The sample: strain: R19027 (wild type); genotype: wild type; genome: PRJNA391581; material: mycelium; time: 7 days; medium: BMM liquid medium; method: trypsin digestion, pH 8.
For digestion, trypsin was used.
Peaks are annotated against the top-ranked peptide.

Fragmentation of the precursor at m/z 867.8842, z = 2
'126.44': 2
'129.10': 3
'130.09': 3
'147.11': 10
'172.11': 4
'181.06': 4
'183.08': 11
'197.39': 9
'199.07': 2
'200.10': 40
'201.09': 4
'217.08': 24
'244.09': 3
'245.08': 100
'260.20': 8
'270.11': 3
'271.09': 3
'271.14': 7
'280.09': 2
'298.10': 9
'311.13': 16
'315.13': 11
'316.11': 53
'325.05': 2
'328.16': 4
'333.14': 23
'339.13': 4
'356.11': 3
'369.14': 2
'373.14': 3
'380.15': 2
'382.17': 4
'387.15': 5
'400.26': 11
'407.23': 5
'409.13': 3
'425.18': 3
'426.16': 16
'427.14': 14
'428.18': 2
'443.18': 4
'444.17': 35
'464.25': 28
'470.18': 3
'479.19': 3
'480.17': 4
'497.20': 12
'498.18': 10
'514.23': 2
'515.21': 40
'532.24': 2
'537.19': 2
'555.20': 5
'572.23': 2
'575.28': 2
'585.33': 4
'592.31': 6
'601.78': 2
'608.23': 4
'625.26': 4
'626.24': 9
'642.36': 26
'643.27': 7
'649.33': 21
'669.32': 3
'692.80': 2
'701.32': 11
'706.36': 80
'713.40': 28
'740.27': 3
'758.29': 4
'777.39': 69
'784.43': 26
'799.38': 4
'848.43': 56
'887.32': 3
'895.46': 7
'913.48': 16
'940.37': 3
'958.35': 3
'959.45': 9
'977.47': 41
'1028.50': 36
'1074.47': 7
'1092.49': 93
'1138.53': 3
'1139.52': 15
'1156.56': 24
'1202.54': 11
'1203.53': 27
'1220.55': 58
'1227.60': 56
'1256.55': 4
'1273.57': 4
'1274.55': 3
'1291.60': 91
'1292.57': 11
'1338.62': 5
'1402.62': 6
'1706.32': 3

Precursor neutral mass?
The calculation (m/z − 1.00728) × 2 returns 1733.754 Da.

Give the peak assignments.
* 147.11 = y1 +K
* 260.20 = y2 +I
* 407.23 = y3 +M[Oxidation]
* 464.25 = y4 +G
* 592.31 = y5 +Q
* 649.33 = y6 +G
* 706.36 = y7 +G
* 777.39 = y8 +A
* 848.43 = y9 +A
* 977.47 = y10 +E
* 1092.49 = y11 +D
* 1220.55 = y12 +Q
* 1291.60 = y13 +A
* 245.08 = b2 +DE
* 316.11 = b3 +A
* 444.17 = b4 +Q
* 515.21 = b5 +A
* 643.27 = b6 +Q
* 129.10 = y1-H2O
* 130.09 = y1-NH3
* 400.26 = y4-CH4SO
* 575.28 = y5-NH3
* 585.33 = y6-CH4SO
* 642.36 = y7-CH4SO
* 713.40 = y8-CH4SO
* 784.43 = y9-CH4SO
* 1028.50 = y11-CH4SO
* 1156.56 = y12-CH4SO
* 1202.54 = y12-H2O
* 1203.53 = y12-NH3
* 601.78 = y12-H2O^2
* 1227.60 = y13-CH4SO
* 1402.62 = y14-NH3
* 701.32 = y14-H2O^2
* 298.10 = b3-H2O
* 426.16 = b4-H2O
* 427.14 = b4-NH3
* 497.20 = b5-H2O
* 498.18 = b5-NH3
* 625.26 = b6-H2O
* 626.24 = b6-NH3
* 940.37 = b9-H2O
* 217.08 = a2
* 172.11 = int(AQ-CO)
* 183.08 = int(EA-H2O)
* 200.10 = int(AQ)
* 201.09 = int(EA)
* 244.09 = int(QD)
* 271.14 = int(AQA)
* 315.13 = int(AQD)
* 328.16 = int(QAQ)
* 373.14 = int(QDE)
* 387.15 = int(DEAA)
* 443.18 = int(QAQD)

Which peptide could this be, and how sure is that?
* DEAQAQDEAAGGQGM[Oxidation]IK (confidence 0.99)

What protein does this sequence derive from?
Uncharacterized protein (SMACR_05599, A0A8S8ZG64), residues 193 to 209.

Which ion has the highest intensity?
Peak m/z 245.08 -> b2: the first 2 residues (DE), charge 1+.

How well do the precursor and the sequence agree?
By calculation the m/z is 867.8836, which means an error of +0.7 ppm.

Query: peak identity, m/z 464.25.
Identity of m/z 464.25: y4 - the last 4 residues (GMIK), charge 1+.